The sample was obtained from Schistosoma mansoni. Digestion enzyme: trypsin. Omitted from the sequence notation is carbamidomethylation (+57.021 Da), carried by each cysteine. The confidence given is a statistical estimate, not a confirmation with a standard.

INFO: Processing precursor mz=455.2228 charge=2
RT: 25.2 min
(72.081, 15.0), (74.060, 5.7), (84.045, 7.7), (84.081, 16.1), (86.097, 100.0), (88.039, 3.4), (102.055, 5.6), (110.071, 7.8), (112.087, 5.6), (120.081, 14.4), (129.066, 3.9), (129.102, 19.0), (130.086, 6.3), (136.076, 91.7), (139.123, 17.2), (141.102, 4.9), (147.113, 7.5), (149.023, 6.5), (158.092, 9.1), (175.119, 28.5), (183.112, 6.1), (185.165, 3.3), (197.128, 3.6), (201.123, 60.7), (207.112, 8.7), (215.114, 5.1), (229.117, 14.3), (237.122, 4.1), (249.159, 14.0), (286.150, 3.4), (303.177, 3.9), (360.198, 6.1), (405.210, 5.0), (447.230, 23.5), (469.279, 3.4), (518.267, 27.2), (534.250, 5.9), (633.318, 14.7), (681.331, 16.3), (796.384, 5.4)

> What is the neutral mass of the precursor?
Evaluating 2 × (m/z − 1.00728) gives 908.431 Da.

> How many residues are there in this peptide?
It has 9 residues.

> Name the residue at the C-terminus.
R (arginine).

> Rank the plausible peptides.
1. DLYASGAGR: 99%

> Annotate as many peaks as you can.
175.119 [y1] | 303.177 [y3] | 360.198 [y4] | 447.230 [y5] | 518.267 [y6] | 681.331 [y7] | 229.117 [b2] | 158.092 [y1-NH3] | 215.114 [y2-NH3] | 286.150 [y3-NH3] | 88.039 [a1] | 201.123 [a2] | 129.066 [internal-GA] | 86.097 [immonium L/I] | 112.087 [immonium R-NH3] | 136.076 [immonium Y]

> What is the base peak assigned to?
For m/z 86.097, the assignment is immonium L/I: the immonium ion of leucine or isoleucine.

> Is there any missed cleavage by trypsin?
No missed sites.

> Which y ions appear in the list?
y1, y3, y4, y5, y6 and y7.

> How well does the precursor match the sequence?
Since the calculated m/z is 455.2249, the error works out to -4.6 ppm.